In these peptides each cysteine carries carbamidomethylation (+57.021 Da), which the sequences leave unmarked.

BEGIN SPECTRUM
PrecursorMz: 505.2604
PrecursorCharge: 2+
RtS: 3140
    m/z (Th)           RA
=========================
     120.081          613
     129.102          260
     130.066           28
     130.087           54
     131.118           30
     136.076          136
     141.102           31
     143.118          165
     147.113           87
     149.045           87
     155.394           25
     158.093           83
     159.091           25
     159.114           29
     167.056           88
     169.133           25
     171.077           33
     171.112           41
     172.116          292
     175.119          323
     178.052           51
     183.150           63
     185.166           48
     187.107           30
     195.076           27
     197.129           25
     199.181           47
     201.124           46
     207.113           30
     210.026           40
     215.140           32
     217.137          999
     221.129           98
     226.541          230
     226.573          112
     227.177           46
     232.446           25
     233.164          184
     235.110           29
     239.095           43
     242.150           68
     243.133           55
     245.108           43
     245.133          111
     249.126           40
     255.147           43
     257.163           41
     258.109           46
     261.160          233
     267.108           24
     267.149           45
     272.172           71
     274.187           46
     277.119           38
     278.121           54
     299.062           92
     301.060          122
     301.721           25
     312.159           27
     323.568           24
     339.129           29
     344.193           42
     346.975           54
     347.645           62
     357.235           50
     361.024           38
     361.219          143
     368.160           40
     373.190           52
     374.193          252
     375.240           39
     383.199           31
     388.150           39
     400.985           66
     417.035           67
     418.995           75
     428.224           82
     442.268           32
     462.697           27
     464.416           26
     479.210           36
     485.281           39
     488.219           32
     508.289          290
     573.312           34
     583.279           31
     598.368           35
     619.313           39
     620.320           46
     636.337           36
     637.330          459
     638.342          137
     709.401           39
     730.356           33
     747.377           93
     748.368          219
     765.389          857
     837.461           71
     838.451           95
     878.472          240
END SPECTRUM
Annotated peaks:
mz,ion
175.12,y1 +R
274.19,y2 +V
361.22,y3 +S
508.29,y4 +F
637.33,y5 +E
765.39,y6 +Q
383.20,y6^2+
878.47,y7 +L
245.13,b2 +ML
373.19,b3 +Q
158.09,y1-17
257.16,y2-17
344.19,y3-17
619.31,y5-18
747.38,y6-18
748.37,y6-17
374.19,y6-18^2+
217.14,a2
159.11,int. SV-28
187.11,int. SV
242.15,int. LQ
258.11,int. QE
277.12,int. EF
120.08,Imm-F
Candidate: MLQEFSVR
P(correct): 99%
Explained intensity: 51%
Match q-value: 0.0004
From protein: YjbQ family protein (CBS1_08030, A0ABX5QT71)
Protein positions: 1-8
Precursor neutral mass: 1008.506 Da
Stretches of unproven order: none

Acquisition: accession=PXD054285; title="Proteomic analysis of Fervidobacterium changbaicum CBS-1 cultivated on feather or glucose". Source organism: Fervidobacterium changbaicum. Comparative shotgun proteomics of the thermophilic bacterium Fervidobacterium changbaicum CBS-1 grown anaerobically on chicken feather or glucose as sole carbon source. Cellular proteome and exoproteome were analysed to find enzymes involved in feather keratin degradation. The sample: strain: CBS-1; genome: CP026721. The sample was digested using trypsin. The experiment used Orbitrap Exploris 480 as its mass spectrometer.